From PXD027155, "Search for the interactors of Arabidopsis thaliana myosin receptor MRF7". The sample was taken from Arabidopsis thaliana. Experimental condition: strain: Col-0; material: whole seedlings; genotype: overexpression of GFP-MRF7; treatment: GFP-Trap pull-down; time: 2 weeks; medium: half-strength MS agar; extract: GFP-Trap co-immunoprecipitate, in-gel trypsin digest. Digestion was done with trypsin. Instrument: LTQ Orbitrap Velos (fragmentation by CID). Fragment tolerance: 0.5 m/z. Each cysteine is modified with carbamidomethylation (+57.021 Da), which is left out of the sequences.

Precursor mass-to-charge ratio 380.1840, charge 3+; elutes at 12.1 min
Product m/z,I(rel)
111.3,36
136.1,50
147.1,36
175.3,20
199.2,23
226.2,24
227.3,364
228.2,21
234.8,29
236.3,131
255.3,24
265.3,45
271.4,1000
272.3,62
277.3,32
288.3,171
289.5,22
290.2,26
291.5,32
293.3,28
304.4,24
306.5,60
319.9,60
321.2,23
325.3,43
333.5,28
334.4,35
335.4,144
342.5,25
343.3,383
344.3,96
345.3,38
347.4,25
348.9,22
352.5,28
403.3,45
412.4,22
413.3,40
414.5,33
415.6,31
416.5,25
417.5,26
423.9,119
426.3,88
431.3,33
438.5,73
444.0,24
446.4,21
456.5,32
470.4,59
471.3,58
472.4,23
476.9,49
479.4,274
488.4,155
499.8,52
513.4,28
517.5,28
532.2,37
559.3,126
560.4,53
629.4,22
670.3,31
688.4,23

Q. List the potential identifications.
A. YEKGEEDIR (0.95)

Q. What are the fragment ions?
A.
| m/z | ion |
|---|---|
| 175.3 | y1 |
| 288.3 | y2 |
| 423.9 | y7++ |
| 426.3 | b7++ |
| 479.4 | y8-H2O++ |
| 488.4 | y8++ |
| 532.2 | y4 |

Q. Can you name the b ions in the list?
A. b7.

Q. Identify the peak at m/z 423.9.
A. That's y7++ at m/z 423.9, in other words the last 7 residues (KGEEDIR), charge 2+.

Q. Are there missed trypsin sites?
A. The sequence shows 1: after K3.

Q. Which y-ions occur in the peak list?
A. y1, y2, y4, y7 and y8.